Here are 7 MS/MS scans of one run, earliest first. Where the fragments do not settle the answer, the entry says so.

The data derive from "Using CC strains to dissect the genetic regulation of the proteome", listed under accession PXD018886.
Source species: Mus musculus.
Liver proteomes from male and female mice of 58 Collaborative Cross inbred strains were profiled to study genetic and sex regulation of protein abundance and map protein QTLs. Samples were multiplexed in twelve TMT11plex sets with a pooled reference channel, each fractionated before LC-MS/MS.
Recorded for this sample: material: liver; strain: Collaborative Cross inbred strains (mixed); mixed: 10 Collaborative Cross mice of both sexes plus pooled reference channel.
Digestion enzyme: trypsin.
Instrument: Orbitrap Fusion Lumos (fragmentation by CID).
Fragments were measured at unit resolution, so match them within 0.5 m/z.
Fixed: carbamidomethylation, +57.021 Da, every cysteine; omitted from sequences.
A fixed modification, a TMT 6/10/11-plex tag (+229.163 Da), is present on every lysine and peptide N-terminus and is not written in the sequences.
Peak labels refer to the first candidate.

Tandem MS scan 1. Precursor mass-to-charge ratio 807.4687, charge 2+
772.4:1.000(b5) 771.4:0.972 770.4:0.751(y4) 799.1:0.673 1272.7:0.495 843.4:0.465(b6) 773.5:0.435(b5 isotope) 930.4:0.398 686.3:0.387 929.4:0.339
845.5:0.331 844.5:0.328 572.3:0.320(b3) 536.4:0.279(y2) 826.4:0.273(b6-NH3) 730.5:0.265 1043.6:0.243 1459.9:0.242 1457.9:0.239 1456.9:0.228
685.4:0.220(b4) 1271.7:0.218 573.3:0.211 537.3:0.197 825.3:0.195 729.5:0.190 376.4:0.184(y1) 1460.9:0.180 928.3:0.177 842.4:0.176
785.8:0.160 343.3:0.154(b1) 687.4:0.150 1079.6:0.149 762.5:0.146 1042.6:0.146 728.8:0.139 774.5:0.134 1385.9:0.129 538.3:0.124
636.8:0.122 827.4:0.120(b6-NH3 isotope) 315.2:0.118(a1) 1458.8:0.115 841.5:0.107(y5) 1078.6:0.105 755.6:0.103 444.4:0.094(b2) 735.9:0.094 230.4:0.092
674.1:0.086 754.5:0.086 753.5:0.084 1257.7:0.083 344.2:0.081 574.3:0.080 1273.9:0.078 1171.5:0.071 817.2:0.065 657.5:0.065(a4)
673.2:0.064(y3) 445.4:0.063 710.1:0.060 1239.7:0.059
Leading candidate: ITQLSAPHCK at M+1 [very strong, 99%]
Species: Mus musculus | Observed mass: 1612.923 Da (M+1 peak) | Order not shown by the fragments: none

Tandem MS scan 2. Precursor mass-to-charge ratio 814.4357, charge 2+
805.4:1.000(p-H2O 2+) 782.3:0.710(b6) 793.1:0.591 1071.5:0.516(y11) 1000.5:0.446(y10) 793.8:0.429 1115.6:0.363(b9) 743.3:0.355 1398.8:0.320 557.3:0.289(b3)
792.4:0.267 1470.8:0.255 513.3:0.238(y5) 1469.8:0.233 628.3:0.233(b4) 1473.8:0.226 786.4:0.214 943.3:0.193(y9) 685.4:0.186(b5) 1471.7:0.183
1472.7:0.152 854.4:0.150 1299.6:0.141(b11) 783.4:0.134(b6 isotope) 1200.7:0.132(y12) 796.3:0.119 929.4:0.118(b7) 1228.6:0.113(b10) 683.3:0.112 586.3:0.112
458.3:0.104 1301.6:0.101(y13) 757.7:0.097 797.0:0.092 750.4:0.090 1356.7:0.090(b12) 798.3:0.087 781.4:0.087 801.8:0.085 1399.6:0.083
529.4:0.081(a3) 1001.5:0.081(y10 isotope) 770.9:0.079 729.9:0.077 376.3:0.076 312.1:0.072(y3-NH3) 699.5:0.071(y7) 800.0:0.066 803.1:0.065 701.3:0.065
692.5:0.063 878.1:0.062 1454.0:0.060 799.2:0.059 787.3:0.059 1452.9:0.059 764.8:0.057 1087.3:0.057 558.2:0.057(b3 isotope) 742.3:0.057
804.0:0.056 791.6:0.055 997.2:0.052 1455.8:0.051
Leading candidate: PTEAGPFGELAGPR [very strong, 99%]
Species: Mus musculus | Observed mass: 1626.857 Da | Order not shown by the fragments: G8-E9, P13-R14

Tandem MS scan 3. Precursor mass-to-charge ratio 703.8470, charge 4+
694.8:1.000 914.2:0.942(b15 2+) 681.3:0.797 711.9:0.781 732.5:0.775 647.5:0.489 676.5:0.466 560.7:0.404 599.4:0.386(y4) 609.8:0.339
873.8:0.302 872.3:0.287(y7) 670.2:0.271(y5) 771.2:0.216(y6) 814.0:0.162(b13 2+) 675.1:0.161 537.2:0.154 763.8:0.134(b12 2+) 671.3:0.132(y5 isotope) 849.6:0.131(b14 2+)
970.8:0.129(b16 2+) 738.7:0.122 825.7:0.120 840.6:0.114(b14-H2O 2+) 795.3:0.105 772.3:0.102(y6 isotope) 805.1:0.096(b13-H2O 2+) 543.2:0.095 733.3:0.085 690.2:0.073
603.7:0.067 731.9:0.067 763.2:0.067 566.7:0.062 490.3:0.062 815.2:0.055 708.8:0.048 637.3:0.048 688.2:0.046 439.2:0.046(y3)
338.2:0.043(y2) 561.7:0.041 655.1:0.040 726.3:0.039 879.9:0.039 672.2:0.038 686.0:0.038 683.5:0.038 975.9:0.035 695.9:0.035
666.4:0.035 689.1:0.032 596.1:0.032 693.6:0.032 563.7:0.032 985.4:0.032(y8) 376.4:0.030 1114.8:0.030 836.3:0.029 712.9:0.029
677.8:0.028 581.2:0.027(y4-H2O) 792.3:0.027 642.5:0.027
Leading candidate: SIVQGCHNSAELTAEITTACTYR at M+1 [very strong, 98%]
Species: Mus musculus | Observed mass: 2811.359 Da (M+1 peak) | Order not shown by the fragments: S1-L12, Y22-R23

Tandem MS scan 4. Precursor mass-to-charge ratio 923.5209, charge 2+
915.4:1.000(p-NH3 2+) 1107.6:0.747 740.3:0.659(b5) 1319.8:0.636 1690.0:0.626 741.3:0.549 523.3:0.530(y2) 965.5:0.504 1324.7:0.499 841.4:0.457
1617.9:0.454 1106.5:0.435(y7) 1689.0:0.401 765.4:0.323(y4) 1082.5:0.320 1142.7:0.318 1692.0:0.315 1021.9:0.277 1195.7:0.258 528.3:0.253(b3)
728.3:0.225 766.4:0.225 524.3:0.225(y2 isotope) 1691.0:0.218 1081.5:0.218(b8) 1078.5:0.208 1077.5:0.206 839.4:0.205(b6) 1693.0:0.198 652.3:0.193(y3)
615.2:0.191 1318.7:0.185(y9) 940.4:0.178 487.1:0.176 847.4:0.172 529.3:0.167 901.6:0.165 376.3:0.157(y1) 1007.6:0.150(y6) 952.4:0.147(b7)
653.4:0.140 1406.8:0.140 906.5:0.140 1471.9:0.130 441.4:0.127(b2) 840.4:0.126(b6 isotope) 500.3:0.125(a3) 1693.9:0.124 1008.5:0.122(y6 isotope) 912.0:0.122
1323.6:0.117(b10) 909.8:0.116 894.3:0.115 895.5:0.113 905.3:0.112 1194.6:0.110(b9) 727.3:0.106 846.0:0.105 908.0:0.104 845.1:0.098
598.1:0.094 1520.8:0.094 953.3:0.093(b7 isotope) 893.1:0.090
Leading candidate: PNSPDVLEIEFK [very strong, 99%]
Species: Mus musculus | Observed mass: 1845.027 Da | Order not shown by the fragments: P1-N2, P4-D5

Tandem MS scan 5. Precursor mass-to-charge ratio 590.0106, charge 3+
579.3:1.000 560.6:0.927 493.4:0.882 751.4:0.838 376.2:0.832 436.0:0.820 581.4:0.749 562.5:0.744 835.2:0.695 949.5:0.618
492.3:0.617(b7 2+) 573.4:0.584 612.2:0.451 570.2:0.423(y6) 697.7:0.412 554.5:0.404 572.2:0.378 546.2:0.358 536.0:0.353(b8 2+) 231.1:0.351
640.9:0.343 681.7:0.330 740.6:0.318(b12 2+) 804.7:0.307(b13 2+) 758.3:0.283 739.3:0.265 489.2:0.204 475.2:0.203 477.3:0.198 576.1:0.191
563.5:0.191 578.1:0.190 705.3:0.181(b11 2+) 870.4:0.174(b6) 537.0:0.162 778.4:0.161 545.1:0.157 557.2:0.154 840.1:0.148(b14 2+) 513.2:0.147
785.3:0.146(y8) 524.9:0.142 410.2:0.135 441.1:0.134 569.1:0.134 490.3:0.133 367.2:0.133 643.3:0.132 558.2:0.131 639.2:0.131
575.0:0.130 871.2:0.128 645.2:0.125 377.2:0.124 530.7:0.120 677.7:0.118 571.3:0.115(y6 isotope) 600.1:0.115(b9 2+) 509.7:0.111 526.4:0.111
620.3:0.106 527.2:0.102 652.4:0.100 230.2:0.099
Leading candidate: LQVSNVLSQPLAQAA [weak, 60%]
Observed mass: 1767.010 Da

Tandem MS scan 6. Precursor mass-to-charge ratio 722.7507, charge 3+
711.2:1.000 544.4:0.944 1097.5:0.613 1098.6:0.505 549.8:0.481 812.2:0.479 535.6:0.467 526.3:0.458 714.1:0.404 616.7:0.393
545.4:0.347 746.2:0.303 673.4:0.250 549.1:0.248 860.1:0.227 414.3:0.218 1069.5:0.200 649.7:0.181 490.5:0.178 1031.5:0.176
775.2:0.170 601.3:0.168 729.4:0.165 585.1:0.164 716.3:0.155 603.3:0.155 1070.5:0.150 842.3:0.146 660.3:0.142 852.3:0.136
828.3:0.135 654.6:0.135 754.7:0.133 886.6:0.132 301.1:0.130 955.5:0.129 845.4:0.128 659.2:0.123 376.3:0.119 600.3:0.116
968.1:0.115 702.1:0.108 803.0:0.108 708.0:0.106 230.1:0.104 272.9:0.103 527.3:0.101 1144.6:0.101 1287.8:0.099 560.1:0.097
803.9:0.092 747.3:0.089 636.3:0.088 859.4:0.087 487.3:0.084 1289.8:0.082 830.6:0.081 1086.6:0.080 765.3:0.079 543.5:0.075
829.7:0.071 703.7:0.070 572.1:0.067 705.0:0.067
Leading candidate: none found
Observed mass: 2165.230 Da

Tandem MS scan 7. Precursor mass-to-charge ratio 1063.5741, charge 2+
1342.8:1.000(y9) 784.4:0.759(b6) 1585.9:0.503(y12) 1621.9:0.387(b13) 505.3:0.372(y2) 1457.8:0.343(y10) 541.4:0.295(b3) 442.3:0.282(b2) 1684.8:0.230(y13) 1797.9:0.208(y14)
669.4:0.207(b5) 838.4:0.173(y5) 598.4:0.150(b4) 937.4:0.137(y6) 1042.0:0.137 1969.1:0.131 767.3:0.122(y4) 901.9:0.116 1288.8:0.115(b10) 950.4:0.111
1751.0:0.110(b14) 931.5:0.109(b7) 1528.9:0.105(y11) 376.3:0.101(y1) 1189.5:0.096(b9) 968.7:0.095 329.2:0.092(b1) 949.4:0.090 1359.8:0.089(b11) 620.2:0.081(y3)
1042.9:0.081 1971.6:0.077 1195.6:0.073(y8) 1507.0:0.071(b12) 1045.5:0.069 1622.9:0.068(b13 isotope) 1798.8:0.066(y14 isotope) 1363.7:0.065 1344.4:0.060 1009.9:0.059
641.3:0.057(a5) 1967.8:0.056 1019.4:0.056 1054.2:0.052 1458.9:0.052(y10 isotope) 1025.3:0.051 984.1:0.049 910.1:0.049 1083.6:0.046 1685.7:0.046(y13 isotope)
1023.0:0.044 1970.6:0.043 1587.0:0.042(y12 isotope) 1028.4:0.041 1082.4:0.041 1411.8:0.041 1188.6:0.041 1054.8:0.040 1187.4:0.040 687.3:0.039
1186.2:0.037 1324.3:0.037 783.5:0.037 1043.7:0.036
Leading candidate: VLVGAN[+0.9840]FEEVAFDEK [very strong, 99%]
Species: Mus musculus | Observed mass: 2125.134 Da | Order not shown by the fragments: none